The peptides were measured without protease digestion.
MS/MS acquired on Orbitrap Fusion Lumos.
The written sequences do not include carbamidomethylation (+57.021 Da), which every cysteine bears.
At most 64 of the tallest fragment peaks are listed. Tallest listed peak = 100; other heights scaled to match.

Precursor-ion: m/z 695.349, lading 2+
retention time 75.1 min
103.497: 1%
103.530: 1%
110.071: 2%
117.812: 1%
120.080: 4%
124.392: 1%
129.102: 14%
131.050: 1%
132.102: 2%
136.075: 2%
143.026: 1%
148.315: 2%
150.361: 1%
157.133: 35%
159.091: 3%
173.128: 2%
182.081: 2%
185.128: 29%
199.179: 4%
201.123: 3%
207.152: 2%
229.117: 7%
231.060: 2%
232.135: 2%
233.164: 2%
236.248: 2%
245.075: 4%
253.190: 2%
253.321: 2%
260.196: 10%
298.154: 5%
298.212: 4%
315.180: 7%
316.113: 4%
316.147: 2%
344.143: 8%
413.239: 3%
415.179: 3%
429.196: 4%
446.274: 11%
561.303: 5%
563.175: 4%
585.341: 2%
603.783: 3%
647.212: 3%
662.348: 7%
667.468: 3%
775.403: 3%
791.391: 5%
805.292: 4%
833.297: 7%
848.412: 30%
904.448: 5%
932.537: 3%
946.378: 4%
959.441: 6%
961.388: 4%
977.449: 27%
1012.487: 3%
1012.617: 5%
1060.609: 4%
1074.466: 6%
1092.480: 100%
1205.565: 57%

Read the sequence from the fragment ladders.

Precursor: m/z 695.349; charge: 2+; neutral mass: 1388.683 Da.

Reading the y ions from the C-terminus, with water plus a proton (19.018) as the start:
y1 132.102: +113.084 = L/I
y2 260.196: +128.094 = K
y3 446.274: +186.078 = W
y4 561.303: +115.029 = D
y5 662.348: +101.045 = T
y6 791.391: +129.043 = E
y7 848.412: +57.021 = G
y8 977.449: +129.037 = E
y9 1092.480: +115.031 = D
y10 1205.565: +113.085 = L/I
From the last y ion to the whole peptide (MH+): 184.13 = a gap (could be A + L/I, in either order)

Starting from a proton (1.007), the b series reads from the N-terminus:
b2 185.128: +184.121 = a gap (could be A + L/I, in either order)
b3 298.212: +113.084 = L/I
b4 413.239: +115.027 = D

Putting the steps together: (184.121 Da)LDEGETDWKL. This is not a full sequence. L is written for L/I.

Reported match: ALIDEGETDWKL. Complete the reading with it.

184.121 = AL (calculated 184.121)
Calculated mass 1388.682 Da; observed 1388.683 Da.

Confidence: 99%
Interpreted peaks: y1+ = 132.102, a2+ = 157.133, immonium W = 159.091, b2+ = 185.128, internal ID-CO = 201.123, internal ID = 229.117, internal DE = 245.075, y2+ = 260.196, b3+ = 298.212, internal WK = 315.180, internal EGE = 316.113, b4+ = 413.239, internal IDEG = 415.179, y3+ = 446.274, y4+ = 561.303, y5+ = 662.348, y6+ = 791.391, y7+ = 848.412, y8-H2O+ = 959.441, y8+ = 977.449, y9-H2O+ = 1074.466, y9+ = 1092.480, y10+ = 1205.565